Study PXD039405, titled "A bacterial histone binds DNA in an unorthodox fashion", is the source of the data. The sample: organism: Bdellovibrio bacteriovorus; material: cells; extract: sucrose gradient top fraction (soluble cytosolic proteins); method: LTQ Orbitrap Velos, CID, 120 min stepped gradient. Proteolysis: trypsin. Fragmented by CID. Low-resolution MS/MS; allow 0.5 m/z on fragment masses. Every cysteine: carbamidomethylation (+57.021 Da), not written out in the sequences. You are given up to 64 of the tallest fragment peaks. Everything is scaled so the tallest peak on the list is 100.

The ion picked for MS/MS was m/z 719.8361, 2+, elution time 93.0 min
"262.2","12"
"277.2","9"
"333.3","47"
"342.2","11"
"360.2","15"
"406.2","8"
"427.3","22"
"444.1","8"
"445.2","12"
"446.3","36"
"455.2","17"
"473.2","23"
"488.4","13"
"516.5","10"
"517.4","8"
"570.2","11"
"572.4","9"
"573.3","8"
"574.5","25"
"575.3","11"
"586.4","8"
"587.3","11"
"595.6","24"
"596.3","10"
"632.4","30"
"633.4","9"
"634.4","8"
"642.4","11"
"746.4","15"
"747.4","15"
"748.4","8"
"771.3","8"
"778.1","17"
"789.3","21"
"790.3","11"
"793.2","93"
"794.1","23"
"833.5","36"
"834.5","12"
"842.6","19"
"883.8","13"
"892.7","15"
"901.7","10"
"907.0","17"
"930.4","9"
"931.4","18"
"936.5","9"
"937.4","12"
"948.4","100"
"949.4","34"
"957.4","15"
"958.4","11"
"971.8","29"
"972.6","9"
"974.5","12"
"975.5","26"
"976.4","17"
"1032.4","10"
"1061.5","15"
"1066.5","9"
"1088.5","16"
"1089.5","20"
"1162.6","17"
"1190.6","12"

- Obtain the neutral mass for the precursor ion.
  1437.658 Da, from (m/z − 1.00728) × 2.

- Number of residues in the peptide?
  It contains 12 residues.

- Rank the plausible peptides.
  EM(ox)TIDNSWIASR
ID confidence: 99%
Other contenders: none found

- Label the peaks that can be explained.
  262.2 y2; 277.2 b2; 333.3 y3; 360.2 b3-H2O or y6++; 446.3 y4; 473.2 b4-H2O; 632.4 y5; 633.4 y5 isotope; 789.3 b7-H2O; 833.5 y7; 834.5 y7 isotope; 930.4 y8-H2O; 931.4 y8-NH3; 948.4 y8; 949.4 y8 isotope; 975.5 b8-H2O; 1061.5 y9; 1088.5 b9-H2O; 1089.5 b9-NH3; 1162.6 y10

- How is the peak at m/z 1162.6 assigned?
  The ion y10 accounts for m/z 1162.6: the last 10 residues (TIDNSWIASR), charge 1+.